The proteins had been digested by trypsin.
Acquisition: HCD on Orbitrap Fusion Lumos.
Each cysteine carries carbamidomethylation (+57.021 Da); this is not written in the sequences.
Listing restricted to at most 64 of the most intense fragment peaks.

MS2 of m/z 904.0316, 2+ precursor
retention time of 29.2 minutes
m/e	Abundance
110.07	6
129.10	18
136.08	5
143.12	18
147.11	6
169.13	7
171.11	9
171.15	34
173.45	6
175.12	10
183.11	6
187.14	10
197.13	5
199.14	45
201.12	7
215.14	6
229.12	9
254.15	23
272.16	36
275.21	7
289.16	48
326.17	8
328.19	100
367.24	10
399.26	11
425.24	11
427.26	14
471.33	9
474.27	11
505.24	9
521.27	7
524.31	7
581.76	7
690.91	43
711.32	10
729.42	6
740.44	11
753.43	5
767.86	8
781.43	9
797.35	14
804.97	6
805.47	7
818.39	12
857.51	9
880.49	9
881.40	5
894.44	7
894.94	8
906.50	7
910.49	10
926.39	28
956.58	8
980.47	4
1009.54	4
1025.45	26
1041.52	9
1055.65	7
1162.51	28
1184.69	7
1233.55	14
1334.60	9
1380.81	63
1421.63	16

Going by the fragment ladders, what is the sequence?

Precursor m/z = 904.0316, charge = 2+, neutral mass = 1806.049 Da.

In the y series, reading runs from the C-terminus and begins at water plus a proton (19.018):
y1 147.11: +128.09 = K
y2 275.21: +128.10 = K
y4 471.33: +196.12 = a gap consistent with P + V
y6 729.42: +258.09 = perhaps E + E
y7 857.51: +128.09 = K
y8 956.58: +99.07 = V
y9 1055.65: +99.07 = V
y10 1184.69: +129.04 = E
y12 1380.81: +196.12 = a gap consistent with P + V
Remainder from the last y ion to MH+: 426.25 = residues left unassigned

b ions in order from the N-terminus, measured from a proton (1.007):
b2 199.14: +198.13 = perhaps V + V
b3 328.19: +129.05 = E
b4 427.26: +99.07 = V
b5 524.31: +97.05 = P

Across the two ladders, b 524.31 to the complement of y 1184.69: 99.06 = V

That gives {198.13}EVPVEVVK{258.09}{196.12}KK; these steps do not settle the rest.

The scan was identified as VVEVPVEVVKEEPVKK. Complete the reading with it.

198.13 Da is VV, whose residues add up to 198.137.
258.09 Da is EE, whose residues add up to 258.085.
196.12 Da is PV, whose residues add up to 196.121.
The whole peptide comes to 1806.050 Da, against 1806.049 measured.

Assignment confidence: firm
Fragment matches: 129.10 [y1-H2O] | 147.11 [y1] | 169.13 [internal VP-CO] | 171.15 [a2] | 197.13 [internal VP] | 199.14 [b2] | 201.12 [internal VE-CO] | 229.12 [internal VE] | 275.21 [y2] | 326.17 [internal EVP] | 328.19 [b3] | 399.26 [a4] | 425.24 [internal VEVP] | 427.26 [b4] | 471.33 [y4] | 524.31 [b5] | 690.91 [y12^2] | 729.42 [y6] | 740.44 [y13^2] | 804.97 [y14^2] | 805.47 [y14^2 M+1] | 857.51 [y7] | 956.58 [y8] | 1055.65 [y9] | 1184.69 [y10] | 1380.81 [y12]